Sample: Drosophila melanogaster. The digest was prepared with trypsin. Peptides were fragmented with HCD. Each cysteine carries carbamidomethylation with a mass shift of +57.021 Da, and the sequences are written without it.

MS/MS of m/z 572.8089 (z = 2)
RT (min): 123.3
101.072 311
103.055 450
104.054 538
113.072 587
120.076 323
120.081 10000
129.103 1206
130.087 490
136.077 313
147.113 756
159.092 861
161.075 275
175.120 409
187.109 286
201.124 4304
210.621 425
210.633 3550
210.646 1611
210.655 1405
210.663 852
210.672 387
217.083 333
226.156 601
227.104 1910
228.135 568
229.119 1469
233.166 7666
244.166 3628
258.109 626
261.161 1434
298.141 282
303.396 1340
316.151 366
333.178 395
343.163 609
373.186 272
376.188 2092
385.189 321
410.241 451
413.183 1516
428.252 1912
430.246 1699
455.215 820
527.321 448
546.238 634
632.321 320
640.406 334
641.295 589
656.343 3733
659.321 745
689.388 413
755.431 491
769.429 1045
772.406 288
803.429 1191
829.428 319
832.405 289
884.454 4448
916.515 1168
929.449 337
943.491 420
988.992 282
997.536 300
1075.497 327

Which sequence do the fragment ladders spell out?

The precursor is at m/z 572.8089, its charge is 2+, and its neutral mass is 1143.603 Da.

y series, reading in from the C-terminus, initial value water plus a proton (19.018):
y1 147.113: +128.095 = K
y2 244.166: +97.053 = P
y3 430.246: +186.080 = W
y5 656.343: +226.097 = a gap that may be E + P (this step gives no order)
y6 769.429: +113.086 = L/I
y7 884.454: +115.025 = D
y8 997.536: +113.082 = L/I
Beyond the last y ion, up to the whole peptide (MH+): 147.07 = F

The b series is read from the N-terminus and starts from a proton (1.007):
b2 261.161: +260.154 = a gap that may be F + L/I (this step gives no order)
b3 376.188: +115.027 = D

Result: FLDL{226.097}WPK, incomplete where a mass is shown. Any L could be I.

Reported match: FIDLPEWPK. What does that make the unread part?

Gap 226.097 -> PE (226.095)
The peptide's calculated mass is 1143.596 Da.

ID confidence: very high
Identified fragments:
120.081 → immonium F
129.103 → y1-H2O
130.087 → y1-NH3
147.113 → y1
159.092 → immonium W
201.124 → int ID-CO
226.156 → y2-H2O
227.104 → int PE
229.119 → int ID
233.166 → a2
244.166 → y2
261.161 → b2
376.188 → b3
413.183 → int PEW
430.246 → y3
455.215 → int DLPE
656.343 → y5
769.429 → y6
884.454 → y7
997.536 → y8
Likely co-fragmented peptide: KGMNDLLGMDLVPSPK [z=3] - y4 428.252, y5 527.321, b5 546.238, y6 640.406, b6 659.321, y7 755.431, b7 772.406, b8 829.428, y9 943.491, b10 1075.497